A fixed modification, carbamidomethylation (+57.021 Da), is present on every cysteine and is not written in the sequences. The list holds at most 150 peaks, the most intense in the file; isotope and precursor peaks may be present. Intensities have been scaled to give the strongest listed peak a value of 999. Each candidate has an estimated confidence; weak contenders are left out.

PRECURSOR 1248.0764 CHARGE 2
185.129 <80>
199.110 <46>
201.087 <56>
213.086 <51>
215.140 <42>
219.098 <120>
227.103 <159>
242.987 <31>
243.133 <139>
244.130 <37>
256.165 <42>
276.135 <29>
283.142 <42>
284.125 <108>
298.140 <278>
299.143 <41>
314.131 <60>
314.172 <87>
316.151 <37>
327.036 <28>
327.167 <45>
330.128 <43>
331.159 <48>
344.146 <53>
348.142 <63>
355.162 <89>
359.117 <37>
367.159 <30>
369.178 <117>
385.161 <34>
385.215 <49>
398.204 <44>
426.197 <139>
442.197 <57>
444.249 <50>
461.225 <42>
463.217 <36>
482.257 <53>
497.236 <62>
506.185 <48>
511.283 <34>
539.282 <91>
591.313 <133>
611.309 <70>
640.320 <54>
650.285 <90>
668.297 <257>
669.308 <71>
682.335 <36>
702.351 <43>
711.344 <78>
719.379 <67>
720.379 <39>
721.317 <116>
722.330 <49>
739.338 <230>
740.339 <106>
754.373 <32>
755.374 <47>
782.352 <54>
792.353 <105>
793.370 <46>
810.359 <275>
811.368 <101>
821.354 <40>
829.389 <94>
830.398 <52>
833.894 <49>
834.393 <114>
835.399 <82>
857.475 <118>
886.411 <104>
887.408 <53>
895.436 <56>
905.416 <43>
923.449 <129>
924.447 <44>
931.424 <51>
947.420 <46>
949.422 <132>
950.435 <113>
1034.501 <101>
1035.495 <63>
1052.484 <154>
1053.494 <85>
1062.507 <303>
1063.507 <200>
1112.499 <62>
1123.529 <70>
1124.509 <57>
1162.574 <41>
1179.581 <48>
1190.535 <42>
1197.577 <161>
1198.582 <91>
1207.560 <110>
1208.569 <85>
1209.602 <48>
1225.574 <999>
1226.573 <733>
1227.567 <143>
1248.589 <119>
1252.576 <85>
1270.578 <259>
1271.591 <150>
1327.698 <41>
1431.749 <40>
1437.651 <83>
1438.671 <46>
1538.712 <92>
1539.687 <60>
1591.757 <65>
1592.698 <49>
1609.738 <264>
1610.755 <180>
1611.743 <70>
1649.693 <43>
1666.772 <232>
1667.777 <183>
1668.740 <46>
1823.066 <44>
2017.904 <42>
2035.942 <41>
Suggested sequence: KSDLFQDDLYPDTAGPEAALEAE (very high)
Mods: none
Calculated monoisotopic mass: 2494.1387 Da
Precursor mass error: -0.2 ppm
Matched intensity: 61%
Neutral mass: 2494.138 Da
Cleavage: one end was not made by the enzyme
Residues the ladder does not order: K1-D3, P11-D12, P16-A19, A22-E23
Fragment annotation:
1225.574,b10+
1226.573,b10+ isotope
1062.507,b9+
298.140,int(PEA)
1609.738,b14+
1270.578,y13+
1666.772,b15+
1063.507,b9+ isotope
1667.777,b15+ isotope
1197.577,a10+
227.103,int(PE)
1271.591,y13+ isotope
1227.567,b10+ 2nd isotope
243.133,int(LE)
591.313,b5+
949.422,b8+
219.098,y2+
369.178,int(PEAA)
834.393,b7+
1207.560,b10-H2O+
284.125,int(GPE)
886.411,y9+
829.389,y8+
1538.712,b13+
1198.582,a10+ isotope
355.162,int(AGPE)
314.172,int(ALE)
1208.569,b10-H2O+ isotope
1252.576,y13-H2O+
1437.651,b12+
835.399,b7+ isotope
185.129,int(AL)
719.379,b6+
1591.757,b14-H2O+
348.142,y3+
314.131,b3-NH3+
201.087,y2-H2O+
344.146,int(DDL)
887.408,y9+ isotope
830.398,y8+ isotope
213.086,int(PD)
931.424,b8-H2O+
444.249,b4+
1592.698,b14-NH3+
833.894,b15++
331.159,b3+
506.185,int(FQDD)
199.110,b2-NH3+
327.167,int(TAGP)
330.128,y3-H2O+
702.351,b6-NH3+
461.225,y4+
256.165,int(AAL)
2017.904,b19-NH3+
215.140,int(LE-CO)
299.143,int(PEA) isotope
720.379,b6+ isotope
359.117,int(QDD)
316.151,int(SDL)
463.217,int(SDLF)
276.135,int(FQ)

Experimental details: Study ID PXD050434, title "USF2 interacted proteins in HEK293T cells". In terms of species, the sample is from Homo sapiens. Experimental condition: strain: HEK293T; material: cells; genotype: overexpression of GFP-USF2; treatment: GFP-Trap pull-down (bait GFP-USF2); extract: GFP-Trap eluate. The enzyme used for digestion was trypsin. Mass spectrometer: Orbitrap Exploris 240. Fragmentation method: HCD.